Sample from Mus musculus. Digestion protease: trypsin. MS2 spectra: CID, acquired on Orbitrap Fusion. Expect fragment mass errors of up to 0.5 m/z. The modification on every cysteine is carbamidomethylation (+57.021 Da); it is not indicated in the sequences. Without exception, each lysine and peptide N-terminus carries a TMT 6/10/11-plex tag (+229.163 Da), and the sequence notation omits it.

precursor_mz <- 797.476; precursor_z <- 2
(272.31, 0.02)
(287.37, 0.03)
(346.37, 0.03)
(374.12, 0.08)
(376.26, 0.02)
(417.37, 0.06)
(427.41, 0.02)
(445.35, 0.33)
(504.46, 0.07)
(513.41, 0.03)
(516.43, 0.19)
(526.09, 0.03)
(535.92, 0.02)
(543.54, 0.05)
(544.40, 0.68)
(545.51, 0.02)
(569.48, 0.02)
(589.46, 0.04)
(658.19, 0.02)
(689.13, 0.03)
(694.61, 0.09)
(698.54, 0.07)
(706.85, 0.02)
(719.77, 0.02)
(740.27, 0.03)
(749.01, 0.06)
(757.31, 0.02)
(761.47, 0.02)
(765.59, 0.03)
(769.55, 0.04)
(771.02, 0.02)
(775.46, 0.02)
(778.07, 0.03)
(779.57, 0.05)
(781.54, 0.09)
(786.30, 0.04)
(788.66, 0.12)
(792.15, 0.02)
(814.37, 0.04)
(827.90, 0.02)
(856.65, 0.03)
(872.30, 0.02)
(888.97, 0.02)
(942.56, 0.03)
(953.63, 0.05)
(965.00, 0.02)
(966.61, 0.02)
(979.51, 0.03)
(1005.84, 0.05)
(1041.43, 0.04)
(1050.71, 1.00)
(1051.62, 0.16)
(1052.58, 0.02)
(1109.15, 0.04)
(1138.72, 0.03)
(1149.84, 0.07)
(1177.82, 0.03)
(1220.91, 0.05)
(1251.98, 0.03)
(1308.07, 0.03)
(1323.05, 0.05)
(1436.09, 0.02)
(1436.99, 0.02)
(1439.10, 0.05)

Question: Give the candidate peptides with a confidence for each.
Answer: GSAVPPSTVLLAPR
Reliability: 99%
Runners-up: n/a

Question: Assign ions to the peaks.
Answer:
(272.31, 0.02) y2
(287.37, 0.03) b1
(346.37, 0.03) a2
(374.12, 0.08) b2
(376.26, 0.02) unknown
(417.37, 0.06) a3
(427.41, 0.02) b3-18
(445.35, 0.33) b3
(504.46, 0.07) unknown
(513.41, 0.03) unknown
(516.43, 0.19) a4
(526.09, 0.03) unknown
(535.92, 0.02) unknown
(543.54, 0.05) unknown
(544.40, 0.68) b4
(545.51, 0.02) b4 iso1
(569.48, 0.02) y5
(589.46, 0.04) unknown
(658.19, 0.02) unknown
(689.13, 0.03) unknown
(694.61, 0.09) unknown
(698.54, 0.07) unknown
(706.85, 0.02) unknown
(719.77, 0.02) unknown
(740.27, 0.03) unknown
(749.01, 0.06) unknown
(757.31, 0.02) unknown
(761.47, 0.02) unknown
(765.59, 0.03) unknown
(769.55, 0.04) y7
(771.02, 0.02) unknown
(775.46, 0.02) unknown
(778.07, 0.03) unknown
(779.57, 0.05) unknown
(781.54, 0.09) unknown
(786.30, 0.04) unknown
(788.66, 0.12) p-18^2
(792.15, 0.02) unknown
(814.37, 0.04) unknown
(827.90, 0.02) unknown
(856.65, 0.03) y8
(872.30, 0.02) unknown
(888.97, 0.02) unknown
(942.56, 0.03) unknown
(953.63, 0.05) y9
(965.00, 0.02) unknown
(966.61, 0.02) unknown
(979.51, 0.03) unknown
(1005.84, 0.05) unknown
(1041.43, 0.04) unknown
(1050.71, 1.00) y10
(1051.62, 0.16) y10 iso1
(1052.58, 0.02) unknown
(1109.15, 0.04) unknown
(1138.72, 0.03) b10
(1149.84, 0.07) y11
(1177.82, 0.03) unknown
(1220.91, 0.05) y12
(1251.98, 0.03) unknown
(1308.07, 0.03) unknown
(1323.05, 0.05) unknown
(1436.09, 0.02) unknown
(1436.99, 0.02) unknown
(1439.10, 0.05) unknown

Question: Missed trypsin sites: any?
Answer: The peptide contains none.

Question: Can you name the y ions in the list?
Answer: y2, y5, y7, y8, y9, y10, y11 and y12.

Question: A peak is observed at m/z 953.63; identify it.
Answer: The peak at m/z 953.63 comes from y9, that is, the last 9 residues (PSTVLLAPR), charge 1+.